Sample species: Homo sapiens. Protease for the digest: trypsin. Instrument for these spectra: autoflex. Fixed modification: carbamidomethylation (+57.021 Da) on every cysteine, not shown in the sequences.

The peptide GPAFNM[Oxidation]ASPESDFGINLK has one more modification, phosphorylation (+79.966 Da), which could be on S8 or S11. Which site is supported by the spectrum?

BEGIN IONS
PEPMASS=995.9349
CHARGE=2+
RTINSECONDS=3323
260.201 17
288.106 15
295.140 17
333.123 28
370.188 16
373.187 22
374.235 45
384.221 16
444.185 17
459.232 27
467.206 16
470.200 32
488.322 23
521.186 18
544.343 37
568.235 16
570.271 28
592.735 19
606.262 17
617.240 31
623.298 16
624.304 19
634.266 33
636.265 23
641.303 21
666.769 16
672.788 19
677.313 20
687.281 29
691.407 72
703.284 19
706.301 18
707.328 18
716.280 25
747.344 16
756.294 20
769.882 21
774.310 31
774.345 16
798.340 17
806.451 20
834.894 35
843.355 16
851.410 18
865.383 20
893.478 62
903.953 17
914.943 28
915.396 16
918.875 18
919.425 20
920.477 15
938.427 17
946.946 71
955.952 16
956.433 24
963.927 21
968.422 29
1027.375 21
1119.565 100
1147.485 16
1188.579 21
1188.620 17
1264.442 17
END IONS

S8 bears the modification, and the peptide is GPAFNM[Oxidation]AS[Phospho]PESDFGINLK. Placement on S8 fits y8 at 893.478 and y10 at 1119.565; placement on S11 does not.

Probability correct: 0.99
Ion assignments: 1119.57 (y10), 691.41 (y6), 946.95 (prec-H3PO4++), 893.48 (y8), 374.24 (y3), 544.34 (y5), 634.27 (b6), 470.20 (b5-NH3), 617.24 (b6-NH3), 774.31 (b8-H3PO4), 687.28 (b7-H2O), 570.27 (b6-CH4SO), 333.12 (internal-NM[Oxidation]A), 373.19 (b4), 641.30 (b7-CH4SO), 1188.58 (y11-H3PO4), 806.45 (y7), 260.20 (y2)